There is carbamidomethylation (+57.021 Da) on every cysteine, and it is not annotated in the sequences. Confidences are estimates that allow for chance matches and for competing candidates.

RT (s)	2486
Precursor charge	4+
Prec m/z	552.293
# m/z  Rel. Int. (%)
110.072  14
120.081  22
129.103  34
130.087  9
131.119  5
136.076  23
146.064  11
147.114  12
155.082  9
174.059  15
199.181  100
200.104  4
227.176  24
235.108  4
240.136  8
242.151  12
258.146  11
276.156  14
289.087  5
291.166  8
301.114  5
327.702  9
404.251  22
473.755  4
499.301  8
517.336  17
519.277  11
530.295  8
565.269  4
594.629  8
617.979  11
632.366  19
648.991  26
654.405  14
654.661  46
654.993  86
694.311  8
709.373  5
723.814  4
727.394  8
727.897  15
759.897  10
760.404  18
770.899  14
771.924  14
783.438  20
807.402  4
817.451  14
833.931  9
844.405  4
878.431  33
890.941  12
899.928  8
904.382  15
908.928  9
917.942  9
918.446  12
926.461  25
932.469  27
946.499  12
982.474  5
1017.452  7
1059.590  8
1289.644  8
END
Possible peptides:
  IIQADFTKDDIYEHIKEK, 0.99
Mods: none
Share of listed intensity explained: 50%
Bond coverage: 14 of 17
Interpreted peaks:
mz,ion
147.114,y1
276.156,y2
404.251,y3
517.336,y4
654.405,y5
327.702,y5(2+)
783.438,y6
946.499,y7
473.755,y7(2+)
1059.590,y8
530.295,y8(2+)
1289.644,y10
709.373,y11(2+)
759.897,y12(2+)
890.941,y14(2+)
926.461,y15(2+)
617.979,y15(3+)
227.176,b2
129.103,y1-H2O
130.087,y1-NH3
258.146,y2-H2O
917.942,y15-NH3(2+)
199.181,a2
200.104,internal QA
242.151,internal IQ
110.072,immonium H
120.081,immonium F
136.076,immonium Y
918.446,y15-NH3(2+) isotope

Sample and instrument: organism=Homo sapiens. The digestion used trypsin. For these spectra the fragmentation method was HCD.